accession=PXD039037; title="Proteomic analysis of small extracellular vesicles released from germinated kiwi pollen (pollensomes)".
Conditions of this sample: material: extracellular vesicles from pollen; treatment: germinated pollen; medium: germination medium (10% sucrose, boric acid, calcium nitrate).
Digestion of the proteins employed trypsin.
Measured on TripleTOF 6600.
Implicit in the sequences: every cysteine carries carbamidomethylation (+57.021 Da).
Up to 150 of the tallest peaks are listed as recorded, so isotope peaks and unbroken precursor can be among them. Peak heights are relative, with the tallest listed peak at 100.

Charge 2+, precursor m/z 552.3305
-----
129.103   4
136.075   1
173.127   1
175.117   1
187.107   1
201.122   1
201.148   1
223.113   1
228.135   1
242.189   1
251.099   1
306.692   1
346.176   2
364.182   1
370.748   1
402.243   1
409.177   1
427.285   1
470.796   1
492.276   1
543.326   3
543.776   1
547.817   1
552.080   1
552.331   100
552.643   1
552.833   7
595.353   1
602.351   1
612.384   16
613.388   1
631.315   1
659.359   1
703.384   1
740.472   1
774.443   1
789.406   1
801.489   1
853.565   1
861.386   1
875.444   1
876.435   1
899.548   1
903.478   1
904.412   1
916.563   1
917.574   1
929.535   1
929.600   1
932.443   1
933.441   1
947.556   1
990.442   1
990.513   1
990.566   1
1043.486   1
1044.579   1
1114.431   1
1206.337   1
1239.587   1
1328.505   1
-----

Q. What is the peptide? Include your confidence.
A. YSLKPLVQR - near certain

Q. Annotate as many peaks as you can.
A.
* 136.075 = immonium Y
* 173.127 = int. SL-CO
* 175.117 = y1
* 201.122 = int. SL
* 251.099 = b2
* 306.692 = y5++
* 346.176 = b3-H2O
* 364.182 = b3
* 370.748 = y6++
* 402.243 = y3
* 427.285 = y7++
* 470.796 = y8++
* 492.276 = b4
* 543.326 = parent-H2O++
* 552.331 = parent++
* 552.833 = parent++ iso1
* 595.353 = y5-NH3
* 612.384 = y5
* 613.388 = y5 iso1
* 740.472 = y6
* 801.489 = b7
* 853.565 = y7
* 929.535 = b8

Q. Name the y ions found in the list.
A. y1, y3, y5, y6, y7 and y8.

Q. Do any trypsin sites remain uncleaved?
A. Count: 0.

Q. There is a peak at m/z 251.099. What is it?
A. m/z 251.099 is assigned as b2, that is, the first 2 residues (YS), charge 1+.

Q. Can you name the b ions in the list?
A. b2, b3, b4, b7 and b8.